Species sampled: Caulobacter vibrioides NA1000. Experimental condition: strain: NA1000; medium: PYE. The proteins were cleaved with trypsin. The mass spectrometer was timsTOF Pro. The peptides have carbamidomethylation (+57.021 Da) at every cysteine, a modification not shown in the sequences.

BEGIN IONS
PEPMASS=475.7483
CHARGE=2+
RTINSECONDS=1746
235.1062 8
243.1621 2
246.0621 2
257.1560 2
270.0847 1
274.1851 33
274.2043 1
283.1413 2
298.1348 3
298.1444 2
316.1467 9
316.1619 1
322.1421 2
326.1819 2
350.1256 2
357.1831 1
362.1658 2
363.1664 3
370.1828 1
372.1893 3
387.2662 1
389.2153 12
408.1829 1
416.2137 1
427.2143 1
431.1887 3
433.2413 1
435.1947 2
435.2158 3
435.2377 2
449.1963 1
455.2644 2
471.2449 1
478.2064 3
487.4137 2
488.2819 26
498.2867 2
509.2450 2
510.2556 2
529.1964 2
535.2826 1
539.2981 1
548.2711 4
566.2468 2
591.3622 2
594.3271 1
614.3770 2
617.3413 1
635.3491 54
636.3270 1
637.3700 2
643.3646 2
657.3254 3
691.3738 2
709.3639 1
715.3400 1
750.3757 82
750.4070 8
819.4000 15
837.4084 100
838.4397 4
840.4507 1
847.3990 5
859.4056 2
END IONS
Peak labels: 274.1851 (y2 +VR), 389.2153 (y3 +D), 488.2819 (y4 +V), 635.3491 (y5 +F), 750.3757 (y6 +D), 837.4084 (y7 +S), 316.1467 (b3 +LSD), 372.1893 (y3-NH3), 617.3413 (y5-H2O), 819.4000 (y7-H2O)
Peptide matches:
1. LSDFVDVR - almost certain, 99%
Mods: none
Calculated mass: 949.4869 Da
Mass error: -5.1 ppm
Share of listed intensity explained: 74%
Protein: DNA gyrase subunit A (gyrA, A0A0H3C8L4)
Organism: Caulobacter vibrioides
Measured neutral mass: 949.482 Da